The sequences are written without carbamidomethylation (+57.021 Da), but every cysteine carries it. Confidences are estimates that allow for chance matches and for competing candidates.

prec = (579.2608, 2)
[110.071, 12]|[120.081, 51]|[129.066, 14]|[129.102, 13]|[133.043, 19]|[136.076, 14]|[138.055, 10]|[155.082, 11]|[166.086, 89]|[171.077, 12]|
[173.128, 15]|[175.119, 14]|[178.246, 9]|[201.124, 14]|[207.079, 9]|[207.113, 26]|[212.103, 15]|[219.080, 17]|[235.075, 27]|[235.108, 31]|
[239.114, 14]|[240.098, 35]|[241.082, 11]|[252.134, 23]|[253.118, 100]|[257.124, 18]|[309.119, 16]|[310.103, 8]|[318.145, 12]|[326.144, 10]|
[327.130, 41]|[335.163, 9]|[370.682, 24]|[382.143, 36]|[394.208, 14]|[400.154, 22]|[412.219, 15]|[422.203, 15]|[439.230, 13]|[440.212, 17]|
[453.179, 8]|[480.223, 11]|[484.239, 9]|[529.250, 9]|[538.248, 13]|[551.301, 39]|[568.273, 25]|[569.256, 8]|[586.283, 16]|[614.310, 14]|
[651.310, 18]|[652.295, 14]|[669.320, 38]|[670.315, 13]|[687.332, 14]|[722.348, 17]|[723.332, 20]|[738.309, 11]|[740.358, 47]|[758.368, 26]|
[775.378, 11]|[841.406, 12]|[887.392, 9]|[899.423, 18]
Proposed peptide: QQSLETAM(+15.99)SF (confidence 99%)
Modified residues: oxidation on M8; Calculated monoisotopic mass: 1156.5070 Da; Matched intensity: 59%; Bond coverage: 6 of 9; Taxon: Homo sapiens; Order not shown by the fragments: S3-E5
Identified fragments: 166.086 y1, 253.118 y2, 400.154 y3, 257.124 b2, 586.283 b5, 687.332 b6, 758.368 b7, 235.108 y2-H2O, 382.143 y3-H2O, 453.179 y4-H2O, 239.114 b2-H2O, 240.098 b2-NH3, 326.144 b3-H2O, 327.130 b3-NH3, 439.230 b4-H2O, 440.212 b4-NH3, 568.273 b5-H2O, 569.256 b5-NH3, 669.320 b6-H2O, 740.358 b7-H2O, 841.406 b8-CH4SO, 887.392 b8-H2O, 173.128 int. SL-CO, 201.124 int. SL, 207.079 int. M(+15.99)S-CO, 219.080 int. AM(+15.99), 235.075 int. M(+15.99)S, 120.081 immonium F

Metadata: Sample source (organism): Homo sapiens. Recorded for this sample: material: intervertebral disc; extract: 4M guanidine hydrochloride extract, tryptic peptides; fraction: high pH reversed-phase fraction 2. Cleavage enzyme: trypsin. Tandem mass spectra were obtained on Orbitrap Fusion Lumos by means of HCD fragmentation.